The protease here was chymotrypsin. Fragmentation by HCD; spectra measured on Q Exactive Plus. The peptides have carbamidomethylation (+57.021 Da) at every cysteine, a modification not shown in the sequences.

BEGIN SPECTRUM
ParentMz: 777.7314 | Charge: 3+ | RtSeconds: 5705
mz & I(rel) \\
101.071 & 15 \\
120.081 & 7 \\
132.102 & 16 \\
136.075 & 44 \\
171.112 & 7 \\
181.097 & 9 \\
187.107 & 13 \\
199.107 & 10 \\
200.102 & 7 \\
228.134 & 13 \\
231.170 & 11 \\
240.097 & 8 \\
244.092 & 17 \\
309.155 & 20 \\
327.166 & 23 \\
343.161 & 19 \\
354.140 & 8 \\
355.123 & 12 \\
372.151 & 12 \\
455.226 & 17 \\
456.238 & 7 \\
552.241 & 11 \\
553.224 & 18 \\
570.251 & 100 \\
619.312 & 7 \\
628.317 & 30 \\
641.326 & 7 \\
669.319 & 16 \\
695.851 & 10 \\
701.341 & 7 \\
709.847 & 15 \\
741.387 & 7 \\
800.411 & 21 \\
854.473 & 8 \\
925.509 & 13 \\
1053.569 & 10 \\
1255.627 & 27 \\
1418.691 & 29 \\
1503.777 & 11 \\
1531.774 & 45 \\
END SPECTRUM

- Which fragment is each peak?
  imm. Q at 101.07, y1 at 132.10, imm. Y at 136.08, PT-CO internal at 171.11, PT-H2O internal at 181.10, PT internal at 199.11, AQ internal at 200.10, b2 at 228.13, y2 at 231.17, QD internal at 244.09, PTQ-H2O internal at 309.16, PTQ internal at 327.17, b3 at 343.16, QQD internal at 372.15, PTQQ internal at 455.23, PTQQD internal at 570.25, b11-H2O++ at 619.31, b11++ at 628.32, PTQQDV internal at 669.32, b12-NH3++ at 701.34, b12++ at 709.85, b6 at 741.39, y7 at 800.41, b7 at 854.47, b8 at 925.51, b9 at 1053.57, b11 at 1255.63, b12 at 1418.69, a13 at 1503.78, b13 at 1531.77

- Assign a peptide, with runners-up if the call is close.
  1. LNDLERIAQSDYIPTQQDVL, probability 0.99

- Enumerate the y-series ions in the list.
  y1, y2 and y7.